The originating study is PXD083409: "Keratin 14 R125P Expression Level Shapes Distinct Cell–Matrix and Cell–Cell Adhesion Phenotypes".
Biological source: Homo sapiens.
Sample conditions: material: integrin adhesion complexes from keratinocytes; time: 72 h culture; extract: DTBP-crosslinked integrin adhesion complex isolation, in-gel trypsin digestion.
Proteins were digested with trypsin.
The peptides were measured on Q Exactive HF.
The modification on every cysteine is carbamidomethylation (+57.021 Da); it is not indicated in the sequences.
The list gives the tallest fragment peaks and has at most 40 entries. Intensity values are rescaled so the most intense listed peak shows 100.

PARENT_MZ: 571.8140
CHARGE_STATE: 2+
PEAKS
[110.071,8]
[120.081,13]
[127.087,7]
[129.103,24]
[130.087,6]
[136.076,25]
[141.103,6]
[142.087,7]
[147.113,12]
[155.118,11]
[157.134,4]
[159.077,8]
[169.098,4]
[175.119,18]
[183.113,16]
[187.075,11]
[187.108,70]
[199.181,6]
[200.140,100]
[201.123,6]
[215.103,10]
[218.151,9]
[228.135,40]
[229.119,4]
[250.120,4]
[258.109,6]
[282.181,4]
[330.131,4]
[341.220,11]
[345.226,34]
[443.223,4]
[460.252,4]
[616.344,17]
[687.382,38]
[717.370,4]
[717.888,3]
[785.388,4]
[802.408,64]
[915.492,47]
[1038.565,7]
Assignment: NLIDAGVDGLR (firm)
Mods: none; Molecular formula: C48H83N15O17; Calculated mass: 1141.6091 Da; Precursor mass error: +3.8 ppm; Matched intensity: 69%; Bond coverage: 7 of 10; Taxon: Homo sapiens; Measured neutral mass: 1141.613 Da
Peak identities: 200.140: a2; 187.108: internal VD-CO; 802.408: y8; 915.492: y9; 228.135: b2; 687.382: y7; 345.226: y3; 175.119: y1; 616.344: y6; 341.220: b3; 215.103: internal VD; 201.123: internal ID-CO; 785.388: y8-NH3; 229.119: internal ID; 460.252: y4; 443.223: y4-NH3